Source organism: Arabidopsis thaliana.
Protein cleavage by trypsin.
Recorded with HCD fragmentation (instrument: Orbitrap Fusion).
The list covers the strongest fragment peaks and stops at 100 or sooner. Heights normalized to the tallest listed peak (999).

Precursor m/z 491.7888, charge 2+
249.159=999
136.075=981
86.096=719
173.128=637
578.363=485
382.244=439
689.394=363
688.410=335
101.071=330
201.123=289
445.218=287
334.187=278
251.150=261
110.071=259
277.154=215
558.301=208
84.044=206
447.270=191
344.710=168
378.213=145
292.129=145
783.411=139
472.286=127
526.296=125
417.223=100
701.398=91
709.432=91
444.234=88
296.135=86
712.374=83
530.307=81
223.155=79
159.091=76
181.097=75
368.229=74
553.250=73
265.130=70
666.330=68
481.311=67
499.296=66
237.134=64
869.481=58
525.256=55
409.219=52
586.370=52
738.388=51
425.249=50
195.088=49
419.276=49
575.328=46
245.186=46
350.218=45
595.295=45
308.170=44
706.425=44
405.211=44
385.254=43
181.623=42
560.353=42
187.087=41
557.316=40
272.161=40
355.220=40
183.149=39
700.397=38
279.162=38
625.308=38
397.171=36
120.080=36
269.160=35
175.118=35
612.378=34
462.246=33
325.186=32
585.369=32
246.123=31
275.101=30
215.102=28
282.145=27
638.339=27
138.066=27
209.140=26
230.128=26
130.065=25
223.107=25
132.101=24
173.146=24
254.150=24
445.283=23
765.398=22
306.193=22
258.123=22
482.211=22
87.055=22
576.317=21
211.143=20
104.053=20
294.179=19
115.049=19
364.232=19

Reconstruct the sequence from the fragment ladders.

With m/z 491.7888 and charge 2+, the precursor has a neutral mass of 981.563 Da.

The y ladder begins at 19.018 (water plus a proton) and is read from the C-terminus:
y1 132.101: +113.083 = L/I
y2 245.186: +113.085 = L/I
y3 382.244: +137.058 = H
y4 481.311: +99.067 = V
y5 578.363: +97.052 = P
y6 706.425: +128.062 = Q
y7 869.481: +163.056 = Y
Delta (MH+ - last y): 113.09 = L/I

Starting from a proton (1.007), the b series reads from the N-terminus:
b2 277.154: +276.147 = possibly L/I + Y (order not shown)
b3 405.211: +128.057 = Q
b(n) 738.388: +333.177 = a gap of unknown composition
The last b ion falls 226.17 short of MH+ minus water, which corresponds to possibly L/I + L/I

With a calculated mass of 981.565 Da, LYQPVHLL is the matched peptide. The steps do not tell L from I, so the letters chosen there are not shown by the ladders.

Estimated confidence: confident
Annotation:
| m/z | ion |
|---|---|
| 84.044 | Imm-Q-NH3 |
| 86.096 | Imm-L/I |
| 101.071 | Imm-Q |
| 110.071 | Imm-H |
| 132.101 | y1 |
| 136.075 | Imm-Y |
| 209.140 | internal VH-CO |
| 223.155 | internal HL-CO |
| 237.134 | internal VH |
| 245.186 | y2 |
| 249.159 | a2 |
| 251.150 | internal HL |
| 277.154 | b2 |
| 292.129 | internal YQ |
| 325.186 | internal QPV |
| 334.187 | internal PVH |
| 350.218 | internal VHL |
| 364.232 | y3-H2O |
| 382.244 | y3 |
| 405.211 | b3 |
| 447.270 | internal PVHL |
| 462.246 | internal QPVH |
| 481.311 | y4 |
| 578.363 | y5 |
| 689.394 | y6-NH3 |
| 706.425 | y6 |
| 738.388 | b6 |
| 869.481 | y7 |